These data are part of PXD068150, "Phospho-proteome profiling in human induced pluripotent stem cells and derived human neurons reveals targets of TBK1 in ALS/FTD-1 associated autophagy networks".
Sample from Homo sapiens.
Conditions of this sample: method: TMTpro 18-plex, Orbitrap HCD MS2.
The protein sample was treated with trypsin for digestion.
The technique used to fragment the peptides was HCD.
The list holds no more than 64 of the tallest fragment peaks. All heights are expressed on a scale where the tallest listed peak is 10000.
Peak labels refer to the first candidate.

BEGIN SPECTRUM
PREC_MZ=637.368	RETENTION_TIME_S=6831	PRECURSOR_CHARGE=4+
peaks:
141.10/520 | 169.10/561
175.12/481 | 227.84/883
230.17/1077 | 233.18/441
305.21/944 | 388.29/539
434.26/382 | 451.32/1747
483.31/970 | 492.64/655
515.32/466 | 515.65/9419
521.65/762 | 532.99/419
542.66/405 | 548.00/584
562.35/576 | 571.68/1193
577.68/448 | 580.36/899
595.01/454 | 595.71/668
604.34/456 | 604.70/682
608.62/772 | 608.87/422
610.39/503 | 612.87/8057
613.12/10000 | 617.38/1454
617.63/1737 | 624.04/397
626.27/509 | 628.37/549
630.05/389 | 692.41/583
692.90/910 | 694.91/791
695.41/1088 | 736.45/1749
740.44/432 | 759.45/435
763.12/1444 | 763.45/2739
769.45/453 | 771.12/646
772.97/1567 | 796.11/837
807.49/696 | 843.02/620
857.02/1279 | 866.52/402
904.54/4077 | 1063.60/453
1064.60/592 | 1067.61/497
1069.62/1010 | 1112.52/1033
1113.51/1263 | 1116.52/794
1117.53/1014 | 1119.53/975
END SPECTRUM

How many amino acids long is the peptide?
A total of 15 residues.

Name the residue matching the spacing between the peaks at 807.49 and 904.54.
The interval measures 97.05 and matches proline (P), residue mass 97.05.

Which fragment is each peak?
y1 +K(tmtpro) at 451.32 | y2 +E at 580.36 | y4 +VG at 736.45 | y5 +A at 807.49 | y6 +P at 904.54 | b1 +(tmtpro)-E at 434.26 | b8+++ at 492.64 | b11+++ +S(ph)PA at 604.34 | y2-H2O at 562.35 | b5-NH3++ at 610.39 | b9-H3PO4++ at 772.97 | b11-H3PO4++ at 857.02 | precursor-H3PO4++++ at 612.87 | tag ion at 305.21 | precursor-H3PO4++++ isotope at 613.12

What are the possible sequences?
(tmtpro)-EK(tmtpro)LTRPAAS(ph)PAVGEK(tmtpro)
ID confidence: probable, 90%
Also possible: (tmtpro)-EK(tmtpro)LT(ph)RPAASPAVGEK(tmtpro), unlikely, 10%
These differ only in where the modification sits.

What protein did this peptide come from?
CLK4-associating serine/arginine rich protein (CLASRP, Q8N2M8), residues 539 to 553.

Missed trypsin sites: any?
1 missed, following K2.

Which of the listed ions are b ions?
b1, b8 and b11.